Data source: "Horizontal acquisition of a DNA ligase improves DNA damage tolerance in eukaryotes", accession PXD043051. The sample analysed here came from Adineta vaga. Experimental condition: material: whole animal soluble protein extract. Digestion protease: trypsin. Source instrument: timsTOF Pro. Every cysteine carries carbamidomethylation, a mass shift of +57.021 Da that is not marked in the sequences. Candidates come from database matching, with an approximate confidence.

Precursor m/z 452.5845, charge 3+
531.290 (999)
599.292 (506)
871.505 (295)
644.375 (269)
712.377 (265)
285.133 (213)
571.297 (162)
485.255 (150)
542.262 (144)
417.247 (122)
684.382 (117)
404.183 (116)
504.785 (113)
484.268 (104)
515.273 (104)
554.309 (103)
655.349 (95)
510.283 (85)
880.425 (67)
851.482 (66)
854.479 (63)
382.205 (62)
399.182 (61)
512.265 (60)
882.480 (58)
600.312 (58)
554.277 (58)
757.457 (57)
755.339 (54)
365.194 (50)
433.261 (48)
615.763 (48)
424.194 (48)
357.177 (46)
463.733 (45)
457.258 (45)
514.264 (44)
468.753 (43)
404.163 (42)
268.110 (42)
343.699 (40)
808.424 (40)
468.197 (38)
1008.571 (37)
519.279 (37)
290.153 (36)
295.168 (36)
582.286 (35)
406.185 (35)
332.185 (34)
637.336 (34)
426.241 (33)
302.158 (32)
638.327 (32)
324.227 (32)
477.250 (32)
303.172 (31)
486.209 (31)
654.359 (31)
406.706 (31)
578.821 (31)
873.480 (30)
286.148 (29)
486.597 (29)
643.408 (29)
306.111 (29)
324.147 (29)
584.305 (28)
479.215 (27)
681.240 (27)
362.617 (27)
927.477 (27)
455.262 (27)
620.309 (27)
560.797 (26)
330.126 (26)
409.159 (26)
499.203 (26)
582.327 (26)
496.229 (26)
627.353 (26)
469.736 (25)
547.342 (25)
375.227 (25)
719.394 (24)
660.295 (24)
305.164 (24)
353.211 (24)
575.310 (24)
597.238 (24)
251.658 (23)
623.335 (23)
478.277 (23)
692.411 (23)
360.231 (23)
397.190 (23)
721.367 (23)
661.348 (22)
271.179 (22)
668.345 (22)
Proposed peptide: SLFHNIINELR [50%]; else SIFHNIINELR [50%]
Mass alone cannot separate the I and L versions.
Measured neutral mass: 1354.732 Da
Fragment ions (best match): 271.179 y2-17, 357.177 internal INE, 365.194 internal HNI, 399.182 internal FHN, 417.247 y3, 455.262 internal NIIN, 457.258 a4, 478.277 internal HNII, 485.255 b4, 504.785 y8^2, 512.265 internal LFHN, 514.264 y4-17, 531.290 y4, 571.297 a5, 599.292 b5, 627.353 y5-17, 644.375 y5, 684.382 a6, 712.377 b6, 757.457 y6, 808.424 b7-17, 854.479 y7-17, 871.505 y7, 1008.571 y8